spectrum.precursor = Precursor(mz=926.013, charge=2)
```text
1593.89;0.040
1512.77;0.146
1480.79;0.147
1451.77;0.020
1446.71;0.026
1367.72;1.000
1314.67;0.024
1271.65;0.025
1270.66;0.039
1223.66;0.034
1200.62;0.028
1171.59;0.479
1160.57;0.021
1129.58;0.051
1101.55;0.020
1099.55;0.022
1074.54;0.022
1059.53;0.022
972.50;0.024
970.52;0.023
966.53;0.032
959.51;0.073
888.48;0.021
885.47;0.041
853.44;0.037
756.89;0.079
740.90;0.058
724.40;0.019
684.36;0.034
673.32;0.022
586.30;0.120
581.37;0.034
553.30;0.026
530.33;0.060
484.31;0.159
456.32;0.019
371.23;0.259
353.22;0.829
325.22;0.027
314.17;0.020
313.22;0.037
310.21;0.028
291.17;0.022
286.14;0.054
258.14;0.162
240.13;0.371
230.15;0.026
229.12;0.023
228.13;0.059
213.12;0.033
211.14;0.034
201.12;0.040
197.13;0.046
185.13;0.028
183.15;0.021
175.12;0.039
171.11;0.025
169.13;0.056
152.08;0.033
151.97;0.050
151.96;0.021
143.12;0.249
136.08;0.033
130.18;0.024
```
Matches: {"[Carbamidomethyl]-LSILPVPDATAADLLER": 0.90}
Monoisotopic mass: 1850.0149 Da
Intensity explained: 79%
Neutral mass: 1850.011 Da
Order not shown by the fragments: T10-D13, L14-E16
Explained peaks: 175.12 y1, 530.33 y4, 888.48 y8, 959.51 y9, 1074.54 y10, 1171.59 y11, 586.30 y11 2+, 1270.66 y12, 1367.72 y13, 684.36 y13 2+, 1480.79 y14, 740.90 y14 2+, 1593.89 y15, 171.11 b1, 258.14 b2, 371.23 b3, 484.31 b4, 581.37 b5, 240.13 b2-H2O, 353.22 b3-H2O, 143.12 a1, 230.15 a2, 456.32 a4, 169.13 PV-CO internal, 183.15 LP-CO internal, 197.13 PV internal, 201.12 SI internal, 211.14 LP internal, 229.12 DL internal, 310.21 LPV internal

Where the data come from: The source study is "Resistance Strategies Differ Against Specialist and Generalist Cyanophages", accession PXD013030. Recorded for this sample: organism: Synechococcus; treatment: cyanophage infection. Digestion of the proteins employed trypsin. Acquired on Q Exactive with HCD.